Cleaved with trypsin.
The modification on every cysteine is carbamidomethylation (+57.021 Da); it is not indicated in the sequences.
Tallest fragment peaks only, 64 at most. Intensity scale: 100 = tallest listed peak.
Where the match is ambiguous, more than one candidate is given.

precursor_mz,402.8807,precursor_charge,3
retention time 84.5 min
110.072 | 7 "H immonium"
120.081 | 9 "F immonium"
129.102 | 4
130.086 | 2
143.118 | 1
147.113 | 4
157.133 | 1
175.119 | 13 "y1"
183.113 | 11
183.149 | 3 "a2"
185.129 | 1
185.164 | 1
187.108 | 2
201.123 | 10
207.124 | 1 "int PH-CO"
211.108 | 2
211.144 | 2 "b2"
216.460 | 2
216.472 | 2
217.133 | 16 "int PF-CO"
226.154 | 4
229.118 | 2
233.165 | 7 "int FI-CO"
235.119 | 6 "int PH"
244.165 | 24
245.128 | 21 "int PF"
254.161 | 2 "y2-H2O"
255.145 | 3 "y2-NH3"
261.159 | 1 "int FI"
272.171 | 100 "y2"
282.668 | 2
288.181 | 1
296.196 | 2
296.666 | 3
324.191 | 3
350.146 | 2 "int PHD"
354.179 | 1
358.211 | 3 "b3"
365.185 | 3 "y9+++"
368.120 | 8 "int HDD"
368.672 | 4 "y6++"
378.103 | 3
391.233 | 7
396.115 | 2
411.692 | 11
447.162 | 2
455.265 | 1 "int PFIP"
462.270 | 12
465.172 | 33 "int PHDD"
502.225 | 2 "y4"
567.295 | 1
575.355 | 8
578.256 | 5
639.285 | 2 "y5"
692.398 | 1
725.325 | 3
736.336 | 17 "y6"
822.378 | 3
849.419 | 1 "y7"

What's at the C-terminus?
Residue: arginine (R).

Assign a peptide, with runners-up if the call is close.
LPFIPHDDPR (confident)